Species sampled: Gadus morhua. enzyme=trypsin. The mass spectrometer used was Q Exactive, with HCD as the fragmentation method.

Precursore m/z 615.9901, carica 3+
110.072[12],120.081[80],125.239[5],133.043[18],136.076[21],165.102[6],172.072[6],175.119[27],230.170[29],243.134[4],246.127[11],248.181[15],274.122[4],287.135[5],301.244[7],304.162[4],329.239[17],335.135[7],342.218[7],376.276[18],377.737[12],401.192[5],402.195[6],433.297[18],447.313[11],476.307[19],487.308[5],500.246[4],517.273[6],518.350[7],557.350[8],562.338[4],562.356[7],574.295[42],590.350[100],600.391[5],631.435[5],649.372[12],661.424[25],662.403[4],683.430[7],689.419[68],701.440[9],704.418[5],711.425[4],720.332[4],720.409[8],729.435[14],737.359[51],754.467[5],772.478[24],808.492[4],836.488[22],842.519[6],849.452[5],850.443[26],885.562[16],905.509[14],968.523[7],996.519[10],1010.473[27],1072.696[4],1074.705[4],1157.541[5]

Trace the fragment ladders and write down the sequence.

The uncharged mass of the precursor at m/z 615.9901 (3+) is 1844.948 Da.

Start at 19.018 (water plus a proton) and follow the y series from the C-terminus:
y1 175.119: +156.101 = R
y2 304.162: +129.043 = E
y4 517.273: +213.111 = maybe G + R, or N + V; order not shown
y5 574.295: +57.022 = G
y6 737.359: +163.064 = Y
y7 850.443: +113.084 = L/I
y8 1010.473: +160.030 = C(+57.02)
y9 1157.541: +147.068 = F
What remains between the final y ion and the whole peptide (MH+)? 688.41 = residues left unassigned

The b series is read from the N-terminus and starts from a proton (1.007):
b1 329.239: +328.232 = V with the terminal +229.16
b2 476.307: +147.068 = F
b3 590.350: +114.043 = N
b4 689.419: +99.069 = V
b5 836.488: +147.069 = F
b6 996.519: +160.031 = C(+57.02)

Partial sequence: [TMT6plex]-VFNVFC[Carbamidomethyl]LYG[213.111]ER. Any L could be I.

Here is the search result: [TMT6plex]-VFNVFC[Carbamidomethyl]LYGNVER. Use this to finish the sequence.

213.111 Da is NV, whose residues add up to 213.111.
The whole peptide comes to 1844.945 Da, against 1844.948 measured.

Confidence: almost certain, 99%
Ions assigned: 120.081 = immonium F; 133.043 = immonium C(cam); 136.076 = immonium Y; 172.072 = internal-GN; 175.119 = y1; 230.170 = cleaved tag; 246.127 = internal-C[Carbamidomethyl]L-CO; 274.122 = internal-C[Carbamidomethyl]L; 287.135 = y2-NH3; 301.244 = a1; 304.162 = y2; 329.239 = b1; 335.135 = internal-YGN; 476.307 = b2; 500.246 = y4-NH3; 517.273 = y4; 562.356 = a3; 574.295 = y5; 590.350 = b3; 661.424 = a4; 689.419 = b4; 720.332 = y6-NH3; 737.359 = y6; 808.492 = a5; 836.488 = b5; 850.443 = y7; 968.523 = a6; 996.519 = b6; 1010.473 = y8; 1157.541 = y9